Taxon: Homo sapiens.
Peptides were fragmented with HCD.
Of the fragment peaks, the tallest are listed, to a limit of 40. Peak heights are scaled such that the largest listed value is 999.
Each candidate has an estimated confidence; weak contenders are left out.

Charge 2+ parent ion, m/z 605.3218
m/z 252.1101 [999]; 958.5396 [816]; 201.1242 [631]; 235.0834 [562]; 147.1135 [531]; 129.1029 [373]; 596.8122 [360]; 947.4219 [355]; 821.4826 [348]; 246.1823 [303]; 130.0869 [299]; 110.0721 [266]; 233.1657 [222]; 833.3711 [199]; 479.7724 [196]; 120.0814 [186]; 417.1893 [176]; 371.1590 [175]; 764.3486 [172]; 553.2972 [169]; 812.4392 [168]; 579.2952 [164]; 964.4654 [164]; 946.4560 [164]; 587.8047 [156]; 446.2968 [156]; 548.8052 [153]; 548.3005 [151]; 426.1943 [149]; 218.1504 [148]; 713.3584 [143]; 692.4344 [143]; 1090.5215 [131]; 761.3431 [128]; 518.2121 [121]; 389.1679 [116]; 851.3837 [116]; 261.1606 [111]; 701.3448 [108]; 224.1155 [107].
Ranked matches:
#1 NHHEFVSLVK 0.99
Formula: C55H84N16O15 | Intensity explained: 80% | Backbone bonds with an ion: 8 of 9 | Protein's organism: Homo sapiens | Order not fixed by the main ion series: F5-V6
Peak annotations:
m/z 252.1101 [999] b_2; 958.5396 [816] y_8; 201.1242 [631] SL internal; 235.0834 [562] b_2-17; 147.1135 [531] y_1; 129.1029 [373] y_1-18; 596.8122 [360] parent-17^2; 947.4219 [355] ?; 821.4826 [348] y_7; 246.1823 [303] y_2; 130.0869 [299] y_1-17; 110.0721 [266] imm. H; 233.1657 [222] ?; 833.3711 [199] b_7-18; 479.7724 [196] y_8^2; 120.0814 [186] imm. F; 417.1893 [176] b_7-18^2; 371.1590 [175] b_3-18; 764.3486 [172] b_6; 553.2972 [169] ?; 812.4392 [168] ?; 579.2952 [164] ?; 964.4654 [164] b_8; 946.4560 [164] b_8-18; 587.8047 [156] ?; 446.2968 [156] y_4; 548.8052 [153] y_9^2 M+1; 548.3005 [151] y_9^2; 426.1943 [149] b_7^2; 218.1504 [148] ?; 713.3584 [143] ?; 692.4344 [143] y_6; 1090.5215 [131] ?; 761.3431 [128] ?; 518.2121 [121] b_4; 389.1679 [116] b_3; 851.3837 [116] b_7; 261.1606 [111] ?; 701.3448 [108] ?; 224.1155 [107] a_2.